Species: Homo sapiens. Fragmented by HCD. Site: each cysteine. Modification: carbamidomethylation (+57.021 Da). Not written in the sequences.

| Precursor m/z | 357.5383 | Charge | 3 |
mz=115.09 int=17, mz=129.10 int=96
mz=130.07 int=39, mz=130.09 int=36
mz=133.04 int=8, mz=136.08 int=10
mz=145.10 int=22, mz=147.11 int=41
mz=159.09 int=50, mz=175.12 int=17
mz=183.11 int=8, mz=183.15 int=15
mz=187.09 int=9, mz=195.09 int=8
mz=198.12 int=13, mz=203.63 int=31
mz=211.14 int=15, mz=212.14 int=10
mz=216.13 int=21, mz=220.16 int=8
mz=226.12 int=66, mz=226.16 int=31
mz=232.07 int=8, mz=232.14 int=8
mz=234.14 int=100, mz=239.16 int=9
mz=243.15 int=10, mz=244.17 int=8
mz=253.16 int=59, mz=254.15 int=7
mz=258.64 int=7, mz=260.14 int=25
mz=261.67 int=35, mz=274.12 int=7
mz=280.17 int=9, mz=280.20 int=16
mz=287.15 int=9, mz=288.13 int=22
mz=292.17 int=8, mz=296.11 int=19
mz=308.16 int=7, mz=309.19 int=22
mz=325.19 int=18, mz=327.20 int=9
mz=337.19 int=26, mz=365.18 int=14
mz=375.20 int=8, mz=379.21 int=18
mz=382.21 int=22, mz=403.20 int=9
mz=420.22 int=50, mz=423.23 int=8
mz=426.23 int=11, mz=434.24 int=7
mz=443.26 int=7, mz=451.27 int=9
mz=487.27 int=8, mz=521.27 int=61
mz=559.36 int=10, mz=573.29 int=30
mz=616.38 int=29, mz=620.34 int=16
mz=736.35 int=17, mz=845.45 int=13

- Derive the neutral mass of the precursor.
  The m/z less the proton mass (1.00728), all multiplied by 3, is 1069.593 Da.

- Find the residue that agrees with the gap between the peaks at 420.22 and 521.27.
  Observed difference: 101.05. Matching residue: threonine (T). Residue mass: 101.05.

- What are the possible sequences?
  - PKPQVTWSK, 0.99

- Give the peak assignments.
  234.14 is y2; 129.10 is y1-H2O; 521.27 is y4; 420.22 is y3; 159.09 is immonium W; 147.11 is y1; 130.09 is y1-NH3; 226.16 is b2; 216.13 is y2-H2O; 325.19 is y8+++; 620.34 is y5; 845.45 is y7; 426.23 is int(PQVT); 403.20 is y3-NH3; 451.27 is b4; 487.27 is y8++; 423.23 is y7++; 434.24 is b4-NH3